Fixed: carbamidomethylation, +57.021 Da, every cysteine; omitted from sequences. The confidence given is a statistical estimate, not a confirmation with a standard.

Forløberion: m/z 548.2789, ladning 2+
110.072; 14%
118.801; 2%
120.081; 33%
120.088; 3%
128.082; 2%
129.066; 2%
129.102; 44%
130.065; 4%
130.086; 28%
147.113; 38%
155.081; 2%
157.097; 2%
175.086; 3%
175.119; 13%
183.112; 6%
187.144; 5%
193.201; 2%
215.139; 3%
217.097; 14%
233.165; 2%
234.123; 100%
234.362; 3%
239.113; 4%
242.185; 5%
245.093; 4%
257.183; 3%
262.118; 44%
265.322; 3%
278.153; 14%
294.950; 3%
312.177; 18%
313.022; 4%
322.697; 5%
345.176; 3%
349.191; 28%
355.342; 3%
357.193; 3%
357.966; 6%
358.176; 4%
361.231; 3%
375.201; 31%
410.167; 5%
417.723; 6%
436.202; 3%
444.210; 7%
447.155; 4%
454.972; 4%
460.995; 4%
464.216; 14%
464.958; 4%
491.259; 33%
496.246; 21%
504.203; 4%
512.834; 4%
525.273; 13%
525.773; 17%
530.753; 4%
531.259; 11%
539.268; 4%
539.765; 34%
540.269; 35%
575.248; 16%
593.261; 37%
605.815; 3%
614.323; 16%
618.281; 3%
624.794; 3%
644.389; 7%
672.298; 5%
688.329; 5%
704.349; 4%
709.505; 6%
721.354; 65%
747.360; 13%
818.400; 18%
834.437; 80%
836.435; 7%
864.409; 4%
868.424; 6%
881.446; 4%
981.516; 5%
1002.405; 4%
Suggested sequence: NFLKEDAMK, confident
Mods: none; Molecular formula: C48H78N12O15S; Calculated mass: 1094.5430 Da; Mass error: +0.2 ppm; Intensity explained: 72%; Bonds covered: 8 of 8; Protein's organism: Homo sapiens; Order not shown by the fragments: none
Peak labels: 147.113 y1, 278.153 y2, 349.191 y3, 464.216 y4, 593.261 y5, 721.354 y6, 834.437 y7, 417.723 y7(2+), 981.516 y8, 491.259 y8(2+), 262.118 b2, 375.201 b3, 747.360 b6, 818.400 b7, 129.102 y1-18, 130.086 y1-17, 575.248 y5-18, 245.093 b2-17, 357.193 b3-18, 358.176 b3-17, 614.323 b5-18, 234.123 a2, 539.268 p-18(2+), 539.765 p-17(2+), 242.185 int LK, 444.210 int KEDA, 447.155 int EDAM, 120.081 imm F, 540.269 p-17(2+) 13C

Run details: This one is from Homo sapiens. Proteins were subjected to digestion with trypsin. The peptide ions were fragmented by HCD.